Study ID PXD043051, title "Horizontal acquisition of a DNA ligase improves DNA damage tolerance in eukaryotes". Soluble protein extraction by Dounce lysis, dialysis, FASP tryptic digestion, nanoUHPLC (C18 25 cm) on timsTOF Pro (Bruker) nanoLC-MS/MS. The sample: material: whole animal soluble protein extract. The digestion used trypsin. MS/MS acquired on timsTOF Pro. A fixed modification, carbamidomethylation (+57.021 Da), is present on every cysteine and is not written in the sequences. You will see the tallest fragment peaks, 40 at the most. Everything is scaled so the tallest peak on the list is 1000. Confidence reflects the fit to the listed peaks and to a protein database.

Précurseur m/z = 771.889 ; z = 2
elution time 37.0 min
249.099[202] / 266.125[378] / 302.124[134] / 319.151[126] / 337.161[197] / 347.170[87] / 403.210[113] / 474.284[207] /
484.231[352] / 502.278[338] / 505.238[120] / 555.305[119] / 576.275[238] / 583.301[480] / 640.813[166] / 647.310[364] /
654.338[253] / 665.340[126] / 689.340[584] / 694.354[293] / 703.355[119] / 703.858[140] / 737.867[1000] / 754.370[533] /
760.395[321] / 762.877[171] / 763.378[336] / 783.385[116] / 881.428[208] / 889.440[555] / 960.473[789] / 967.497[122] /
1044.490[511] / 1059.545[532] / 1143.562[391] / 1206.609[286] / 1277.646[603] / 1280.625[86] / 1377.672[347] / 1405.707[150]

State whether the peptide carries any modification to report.
No, nothing to report.

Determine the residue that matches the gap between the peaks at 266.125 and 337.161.
The residue mass of alanine (A) is 71.037, which matches the gap of 71.036.

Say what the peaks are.
505.238 [y4]; 576.275 [y5 +A]; 647.310 [y6 +A]; 760.395 [y7 +L]; 889.440 [y8 +E]; 960.473 [y9 +A]; 1059.545 [y10 +V]; 1206.609 [y11 +F]; 1277.646 [y12 +A]; 1405.707 [y13 +Q]; 703.355 [y13++]; 266.125 [b2 +HQ]; 337.161 [b3 +A]; 484.231 [b4 +F]; 583.301 [b5 +V]; 654.338 [b6 +A]; 783.385 [b7 +E]; 967.497 [b9 +LA]; 694.354 [y13-H2O++]; 249.099 [b2-NH3]; 319.151 [b3-H2O]; 555.305 [a5]; 762.877 [precursor-H2O++]; 763.378 [precursor-NH3++]; 347.170 [int(QAF)]; 703.858 [y13++ isotope]

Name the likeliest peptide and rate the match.
HQAFVAELAANTDR (prob. 99%)

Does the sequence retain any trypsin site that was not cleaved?
Missed sites: 0.